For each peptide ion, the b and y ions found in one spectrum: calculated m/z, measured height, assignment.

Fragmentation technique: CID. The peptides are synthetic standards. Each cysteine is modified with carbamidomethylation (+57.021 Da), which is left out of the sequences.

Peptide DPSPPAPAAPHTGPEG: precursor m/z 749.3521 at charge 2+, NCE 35
599.796 <999> <y13 2+>
933.442 <220> <y10>
643.312 <100> <y14 2+>
1101.532 <100> <y12>
694.315 <70> <y7>
565.262 <60> <b6>
691.839 <40> <y15 2+>
1198.585 <40> <y13>
804.389 <30> <b9>
460.204 <20> <y5>
467.225 <20> <y10 2+>
551.270 <20> <y12 2+>
711.836 <20> <b15 2+>
765.353 <20> <y8>
1004.480 <20> <y11>
300.119 <10> <b3>
302.135 <10> <y3>
733.352 <10> <b8>
1038.500 <10> <b11>

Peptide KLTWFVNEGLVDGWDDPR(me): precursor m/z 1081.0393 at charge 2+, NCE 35
1875.891 <999> <b16>
1402.737 <270> <b12>
759.342 <200> <y6>
1018.536 <160> <b8>
1143.543 <150> <y10>
1287.710 <110> <b11>
874.369 <100> <y7>
1016.992 <100> <y17 2+>
1760.864 <100> <b15>
1485.697 <80> <y13>
1188.641 <60> <b10>
973.437 <50> <y8>
1386.628 <50> <y12>
1632.765 <50> <y14>
529.313 <40> <b4>
775.450 <40> <b6>
909.926 <40> <y15 2+>
889.493 <30> <b7>
1272.585 <30> <y11>
1645.837 <30> <b14>
1818.845 <30> <y15>
676.382 <20> <b5>
960.450 <20> <y16 2+>
401.214 <10> <y3>
644.358 <10> <b11 2+>
743.352 <10> <y13 2+>
938.449 <10> <b16 2+>
1459.758 <10> <b13>

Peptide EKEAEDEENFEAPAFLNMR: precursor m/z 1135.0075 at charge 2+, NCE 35
848.445 <999> <y7>
919.482 <549> <y8>
1421.570 <290> <b12>
1048.524 <270> <y9>
1070.486 <240> <y18 2+>
1309.636 <200> <y11>
1567.721 <200> <y13>
1195.593 <170> <y10>
1350.533 <170> <b11>
680.355 <130> <y5>
1438.678 <110> <y12>
1682.748 <110> <y14>
533.286 <90> <y4>
1221.491 <90> <b10>
702.294 <60> <b6>
831.337 <60> <b7>
1074.422 <60> <b9>
420.202 <50> <y3>
960.379 <40> <b8>
1589.660 <40> <b14>
1811.791 <40> <y15>
751.392 <30> <y6>
795.334 <30> <b14 2+>
906.399 <30> <y15 2+>
1736.729 <30> <b15>
1849.813 <30> <b16>
1882.828 <30> <y16>
587.267 <20> <b5>
675.770 <20> <b11 2+>
387.187 <10> <b3>
941.917 <10> <y16 2+>

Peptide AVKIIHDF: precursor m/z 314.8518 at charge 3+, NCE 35
386.721 <999> <y6 2+>
436.255 <769> <y7 2+>
389.235 <400> <b7 2+>
166.086 <170> <y1>
171.113 <110> <b2>
299.208 <80> <b3>
281.113 <50> <y2>
531.256 <50> <y4>
331.721 <40> <b6 2+>
418.172 <40> <y3>
266.132 <20> <y4 2+>
322.674 <20> <y5 2+>
412.292 <20> <b4>
644.340 <10> <y5>

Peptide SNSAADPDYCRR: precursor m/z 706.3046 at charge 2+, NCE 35
433.701 <999> <y6 2+>
866.394 <300> <y6>
654.314 <160> <y4>
546.215 <130> <b6>
758.295 <50> <b8>
431.188 <20> <b5>
662.789 <20> <y11 2+>
491.251 <10> <y3>

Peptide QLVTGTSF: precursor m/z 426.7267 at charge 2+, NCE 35
611.304 <999> <y6>
242.150 <340> <b2>
687.367 <200> <b7>
166.086 <190> <y1>
253.118 <90> <y2>
600.335 <70> <b6>
499.287 <30> <b5>
354.166 <20> <y3>
411.187 <10> <y4>

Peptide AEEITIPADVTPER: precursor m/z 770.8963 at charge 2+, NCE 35
884.447 <999> <y8>
657.345 <240> <b6>
1098.579 <90> <y10>
997.531 <70> <y9>
502.262 <60> <y4>
544.261 <50> <b5>
401.214 <40> <y3>
330.130 <30> <b3>
443.214 <30> <b4>
1039.531 <20> <b10>
1140.578 <20> <b11>
670.856 <10> <y12 2+>
716.357 <10> <y6>
1211.663 <10> <y11>

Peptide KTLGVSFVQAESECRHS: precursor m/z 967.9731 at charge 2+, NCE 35
915.452 <999> <b16 2+>
1436.622 <611> <y12>
904.358 <537> <y7>
1103.453 <477> <y9>
775.315 <447> <y6>
853.402 <403> <y15 2+>
1202.522 <403> <y10>
1349.590 <253> <y11>
796.860 <224> <y14 2+>
832.493 <224> <b8>
559.241 <209> <y4>
975.395 <209> <y8>
1160.631 <209> <b11>
846.922 <164> <b15 2+>
499.324 <134> <b5>
733.424 <134> <b7>
1592.712 <134> <y14>
1376.706 <119> <b13>
688.283 <89> <y5>
1031.588 <89> <b10>
718.815 <75> <y12 2+>
586.356 <60> <b6>
768.872 <60> <b14 2+>
1535.691 <60> <y13>
1692.837 <60> <b15>
399.210 <45> <y3>
675.299 <45> <y11 2+>
688.856 <45> <b13 2+>
960.551 <45> <b9>
1247.663 <45> <b12>
1536.736 <45> <b14>
1705.796 <45> <y15>
343.234 <30> <b3>
400.255 <30> <b4>
624.335 <15> <b12 2+>

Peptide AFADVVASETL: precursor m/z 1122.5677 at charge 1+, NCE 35
991.473 <999> <b10>
890.425 <709> <b9>
674.351 <340> <b7>
603.314 <300> <b6>
761.383 <170> <b8>
619.330 <80> <y6>
504.245 <70> <b5>
520.261 <30> <y5>
904.462 <30> <y9>
718.398 <20> <y7>
833.425 <20> <y8>
1051.531 <20> <y10>
405.177 <10> <b4>

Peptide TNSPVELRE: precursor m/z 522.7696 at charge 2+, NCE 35
742.409 <999> <y6>
829.441 <804> <y7>
415.224 <536> <y7 2+>
216.098 <414> <b2>
303.130 <292> <b3>
417.246 <244> <y3>
304.162 <231> <y2>
449.243 <219> <b8 2+>
546.288 <183> <y4>
371.708 <158> <y6 2+>
628.294 <146> <b6>
499.251 <122> <b5>
645.357 <85> <y5>
897.479 <85> <b8>
741.378 <61> <b7>
400.183 <49> <b4>
472.246 <49> <y8 2+>
323.182 <24> <y5 2+>

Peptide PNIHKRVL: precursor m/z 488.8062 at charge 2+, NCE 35
652.425 <999> <y5>
212.103 <669> <b2>
515.366 <539> <y4>
440.280 <519> <y7 2+>
423.259 <509> <b7 2+>
387.271 <430> <y3>
765.509 <420> <y6>
325.187 <260> <b3>
462.246 <250> <b4>
373.725 <180> <b6 2+>
383.258 <180> <y6 2+>
590.341 <170> <b5>
326.716 <140> <y5 2+>
746.442 <70> <b6>
879.552 <70> <y7>
231.170 <30> <y2>

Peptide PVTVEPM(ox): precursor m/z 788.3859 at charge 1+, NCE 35
526.287 <999> <b5>
263.106 <310> <y2>
623.340 <70> <b6>
298.176 <60> <b3>
392.149 <50> <y3>
397.245 <50> <b4>
491.217 <40> <y4>
592.265 <40> <y5>

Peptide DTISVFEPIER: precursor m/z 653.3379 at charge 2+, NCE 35
790.409 <999> <y6>
514.298 <360> <y4>
643.341 <260> <y5>
976.510 <230> <y8>
545.301 <130> <y9 2+>
792.377 <120> <b7>
889.430 <120> <b8>
516.266 <80> <b5>
417.246 <60> <y3>
330.166 <30> <b3>
663.335 <30> <b6>
488.759 <20> <y8 2+>
217.082 <10> <b2>
304.162 <10> <y2>
1131.557 <10> <b10>